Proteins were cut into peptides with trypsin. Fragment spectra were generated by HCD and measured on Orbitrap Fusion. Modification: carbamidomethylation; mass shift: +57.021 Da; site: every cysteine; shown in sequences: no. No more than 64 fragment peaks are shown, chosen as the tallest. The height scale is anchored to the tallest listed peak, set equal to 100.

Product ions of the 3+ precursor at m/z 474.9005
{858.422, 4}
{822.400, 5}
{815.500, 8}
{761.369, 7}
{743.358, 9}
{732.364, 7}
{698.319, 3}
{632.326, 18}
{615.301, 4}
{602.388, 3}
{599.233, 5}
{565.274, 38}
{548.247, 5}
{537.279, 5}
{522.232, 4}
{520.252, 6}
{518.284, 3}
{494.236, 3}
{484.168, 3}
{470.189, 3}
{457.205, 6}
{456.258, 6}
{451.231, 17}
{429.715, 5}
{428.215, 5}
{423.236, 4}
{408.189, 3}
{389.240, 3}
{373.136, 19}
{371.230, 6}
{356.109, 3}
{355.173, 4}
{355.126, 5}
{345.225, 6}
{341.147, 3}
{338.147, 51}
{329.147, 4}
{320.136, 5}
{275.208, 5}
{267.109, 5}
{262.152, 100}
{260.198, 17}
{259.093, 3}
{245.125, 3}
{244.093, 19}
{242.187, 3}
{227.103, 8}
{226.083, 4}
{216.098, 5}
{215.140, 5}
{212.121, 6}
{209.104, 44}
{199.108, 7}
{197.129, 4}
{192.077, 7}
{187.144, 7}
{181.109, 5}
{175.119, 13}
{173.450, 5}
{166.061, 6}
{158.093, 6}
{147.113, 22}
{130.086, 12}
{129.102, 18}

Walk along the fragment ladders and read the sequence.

A precursor at m/z 474.9005 with charge 3+ means a neutral mass of 1421.680 Da.

y series, read from the C-terminus, beginning at water plus a proton (19.018):
y1 147.113: +128.095 = K
y2 260.198: +113.085 = L/I
y3 389.240: +129.042 = E
y4 518.284: +129.044 = E
y5 632.326: +114.042 = N
y6 761.369: +129.043 = E
y7 858.422: +97.053 = P
Taking the last y ion from MH+ leaves 564.26 = a gap (residues unknown)

The b ladder begins at 1.007 (a proton) and is read from the N-terminus:
b2 209.104: +208.097 = a gap consistent with A + H
b3 338.147: +129.043 = E
b4 451.231: +113.084 = L/I
b5 565.274: +114.043 = N

That gives <gap 208.097>ELNPENEELK; these steps do not settle the rest. Read L as L or I.

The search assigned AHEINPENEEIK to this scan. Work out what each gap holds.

AH accounts for the 208.097 gap (calc. 208.096).
Calculated mass 1421.679 Da; observed 1421.680 Da.

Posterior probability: 0.99
Peak assignments: 147.113 (y1); 260.198 (y2); 389.240 (y3); 518.284 (y4); 632.326 (y5); 761.369 (y6); 858.422 (y7); 429.715 (y7++); 209.104 (b2); 338.147 (b3); 451.231 (b4); 565.274 (b5); 129.102 (y1-H2O); 130.086 (y1-NH3); 242.187 (y2-H2O); 371.230 (y3-H2O); 615.301 (y5-NH3); 743.358 (y6-H2O); 320.136 (b3-H2O); 548.247 (b5-NH3); 181.109 (a2); 423.236 (a4); 537.279 (a5); 199.108 (internal PE-CO); 216.098 (internal EN-CO); 226.083 (internal EN-H2O); 227.103 (internal PE); 244.093 (internal EN); 259.093 (internal EE); 267.109 (internal HE); 341.147 (internal NPE); 355.126 (internal ENE-H2O); 373.136 (internal ENE); 470.189 (internal PENE); 494.236 (internal HEIN); 599.233 (internal PENEE)